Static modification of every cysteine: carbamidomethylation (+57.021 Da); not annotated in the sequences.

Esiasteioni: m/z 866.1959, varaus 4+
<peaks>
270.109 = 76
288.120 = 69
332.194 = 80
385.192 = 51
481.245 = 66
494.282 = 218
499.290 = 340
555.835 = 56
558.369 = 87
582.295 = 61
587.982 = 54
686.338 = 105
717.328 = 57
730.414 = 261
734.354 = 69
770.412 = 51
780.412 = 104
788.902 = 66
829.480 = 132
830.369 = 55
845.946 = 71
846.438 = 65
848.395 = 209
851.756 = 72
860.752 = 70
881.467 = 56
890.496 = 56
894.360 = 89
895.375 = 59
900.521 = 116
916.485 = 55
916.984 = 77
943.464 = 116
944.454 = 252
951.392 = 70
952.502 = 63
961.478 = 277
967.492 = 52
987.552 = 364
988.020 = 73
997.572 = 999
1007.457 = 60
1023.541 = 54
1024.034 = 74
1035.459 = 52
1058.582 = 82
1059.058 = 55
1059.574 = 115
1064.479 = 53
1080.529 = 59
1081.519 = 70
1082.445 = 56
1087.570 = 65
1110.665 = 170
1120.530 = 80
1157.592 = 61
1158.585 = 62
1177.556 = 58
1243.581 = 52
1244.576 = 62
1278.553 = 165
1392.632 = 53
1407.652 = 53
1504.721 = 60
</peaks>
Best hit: QYAQSGVNIPVMGPGFSFDQDILPAVGDAALGVK
Assignment confidence: highly likely, 90%
Mods: none | Calculated mass: 3460.7337 Da | Intensity explained: 49% | Bond coverage: 12 of 33 | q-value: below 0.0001 | Measured neutral mass: 3460.754 Da
Peak labels: {"558.369": "y(6)", "730.414": "y(8)", "829.480": "y(9)", "900.521": "y(10)", "997.572": "y(11)", "499.290": "y(11)++", "1110.665": "y(12)", "555.835": "y(12)++", "1059.058": "y(21)++", "1087.570": "y(22)++", "734.354": "b(7)", "848.395": "b(8)", "961.478": "b(9)", "1157.592": "b(11)", "717.328": "b(7)-NH3", "943.464": "b(9)-H2O", "944.454": "b(9)-NH3", "385.192": "internal-PVMG", "1158.585": "b(11) iso1"}

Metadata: Cleavage enzyme: trypsin. The mass spectrometer used for acquisition was Q Exactive.